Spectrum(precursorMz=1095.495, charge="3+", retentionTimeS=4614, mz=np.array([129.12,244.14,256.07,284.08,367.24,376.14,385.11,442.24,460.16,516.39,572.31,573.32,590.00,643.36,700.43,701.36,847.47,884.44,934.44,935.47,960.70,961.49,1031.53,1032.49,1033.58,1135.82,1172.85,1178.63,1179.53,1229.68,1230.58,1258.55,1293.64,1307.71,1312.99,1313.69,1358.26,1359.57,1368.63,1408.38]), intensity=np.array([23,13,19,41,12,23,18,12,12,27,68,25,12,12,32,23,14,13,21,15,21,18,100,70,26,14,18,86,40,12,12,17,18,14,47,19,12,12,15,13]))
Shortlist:
#1 DAPWTTGSNEKAPDMSSSEDFPSFGAPVTQK	0.90
Modified residues: none; Molecular formula: C142H210N36O52S; Calculated mass: 3283.4616 Da; Backbone bonds with an ion: 12 of 30; Protein match: Vigilin (hdlbp.L, A0A1L8GAR0); Species: Xenopus laevis; Order not shown by the fragments: D1-P3, T5-A12, P13-E19, P27-V28, T29-K31
Annotation:
y1-H2O	129.12
a3	256.07
b3	284.08
y3	376.14
a4	442.24
y10++	516.39
y5	572.31
y5 13C	573.32
y11++	590.00
y6	643.36
y7	700.43
y8	847.47
y9	934.44
y9 13C	935.47
y10	1031.53
y10 13C	1032.49
y11	1178.63
y11 13C	1179.53
a12	1230.58
b12	1258.55
y12	1293.64
b25-H2O++ or b25-NH3++	1312.99
y27++	1408.38

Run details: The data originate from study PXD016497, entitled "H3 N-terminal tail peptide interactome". Organism of origin: Xenopus laevis. Conditions of this sample: material: egg extract; extract: biotinylated H3.3 N-terminal tail peptide pull-down, streptavidin beads. Proteolysis was carried out with trypsin. The measurements used Orbitrap Fusion as the mass spectrometer and HCD for fragmentation. Fragments were measured at unit resolution, so match them within 0.5 m/z.